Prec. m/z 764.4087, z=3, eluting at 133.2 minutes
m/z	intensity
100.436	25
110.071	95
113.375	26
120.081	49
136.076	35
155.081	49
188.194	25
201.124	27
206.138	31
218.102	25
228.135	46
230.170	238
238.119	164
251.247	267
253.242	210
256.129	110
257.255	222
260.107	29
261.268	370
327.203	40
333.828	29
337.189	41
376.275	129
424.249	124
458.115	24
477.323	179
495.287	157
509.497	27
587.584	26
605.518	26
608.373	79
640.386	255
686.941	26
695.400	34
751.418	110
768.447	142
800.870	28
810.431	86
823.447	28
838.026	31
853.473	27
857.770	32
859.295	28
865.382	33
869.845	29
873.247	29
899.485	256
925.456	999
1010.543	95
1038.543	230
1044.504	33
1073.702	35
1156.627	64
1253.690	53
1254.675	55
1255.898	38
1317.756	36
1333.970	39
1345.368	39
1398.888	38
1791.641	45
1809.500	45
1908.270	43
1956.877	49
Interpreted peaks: 110.07 = imm. H; 136.08 = imm. Y; 155.08 = internal PG; 201.12 = internal LS; 230.17 = tag ion; 238.12 = internal PGT-H2O; 256.13 = internal PGT; 260.11 = internal MQ; 376.28 = y1; 424.25 = b2; 477.32 = y2; 495.29 = b3; 608.37 = b4; 640.39 = y3; 695.40 = b5; 751.42 = y4-NH3; 768.45 = y4; 810.43 = b6; 899.49 = y5; 925.46 = b7; 1010.54 = a8; 1038.54 = b8; 1156.63 = y8; 1253.69 = y9
Hits:
#1 (+229.16)-GHALSDDIPGTVMQYTK(+229.16) (high, 99%)
Modified residues: a TMT 6/10/11-plex tag on the N-terminus and a TMT 6/10/11-plex tag on K17 | Explained intensity: 62% | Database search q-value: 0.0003 | From protein: Uncharacterized protein (MGAL_10B029697, A0A8B6GZK4) | Order taken from the database: G1-H2, G10-V12

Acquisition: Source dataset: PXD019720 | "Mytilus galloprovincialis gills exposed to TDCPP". Sample origin: Mytilus galloprovincialis. Proteins were subjected to digestion with trypsin. Spectrometer: LTQ Orbitrap Elite.